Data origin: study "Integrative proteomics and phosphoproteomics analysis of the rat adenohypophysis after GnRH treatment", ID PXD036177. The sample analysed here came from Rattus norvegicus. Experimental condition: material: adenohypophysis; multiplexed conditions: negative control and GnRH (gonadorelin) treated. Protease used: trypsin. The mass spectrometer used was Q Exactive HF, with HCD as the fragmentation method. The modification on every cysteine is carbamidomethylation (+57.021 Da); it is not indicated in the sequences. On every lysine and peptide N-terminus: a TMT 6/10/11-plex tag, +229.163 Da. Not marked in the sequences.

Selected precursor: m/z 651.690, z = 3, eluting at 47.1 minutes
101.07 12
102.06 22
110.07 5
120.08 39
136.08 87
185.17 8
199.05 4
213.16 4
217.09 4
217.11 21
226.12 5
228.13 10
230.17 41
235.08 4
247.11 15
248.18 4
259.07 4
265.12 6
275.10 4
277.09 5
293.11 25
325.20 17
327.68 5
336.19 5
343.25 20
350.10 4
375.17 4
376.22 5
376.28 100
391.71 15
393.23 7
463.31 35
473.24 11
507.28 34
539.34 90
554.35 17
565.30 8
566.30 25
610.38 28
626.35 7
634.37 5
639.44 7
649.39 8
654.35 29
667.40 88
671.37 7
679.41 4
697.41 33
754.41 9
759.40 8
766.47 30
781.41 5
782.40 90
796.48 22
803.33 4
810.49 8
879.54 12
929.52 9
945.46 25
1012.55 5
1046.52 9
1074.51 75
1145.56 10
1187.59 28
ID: YNFQYELVQYK (confidence 99%)
Modifications: only the fixed ones
Formula: C88[13C]8H139N17[15N]2O24
Calculated monoisotopic mass: 1952.0449 Da
Intensity explained: 69%
Cleavages seen: 10 of 10
Observed mass: 1952.048 Da
Residues the ladder does not order: none
What each peak is: 101.07 is imm Q, 102.06 is imm E, 120.08 is imm F, 136.08 is imm Y, 185.17 is int. LV-CO, 213.16 is int. LV, 228.13 is int. VQ, 230.17 is cleaved tag, 265.12 is int. YE-CO, 275.10 is int. YE-H2O, 293.11 is int. YE, 376.28 is y_1, 393.23 is b_1, 507.28 is b_2, 539.34 is y_2, 626.35 is a_3, 649.39 is y_3-H2O, 654.35 is b_3, 667.40 is y_3, 754.41 is a_4, 766.47 is y_4, 782.40 is b_4, 879.54 is y_5, 945.46 is b_5, 1074.51 is b_6, 1187.59 is b_7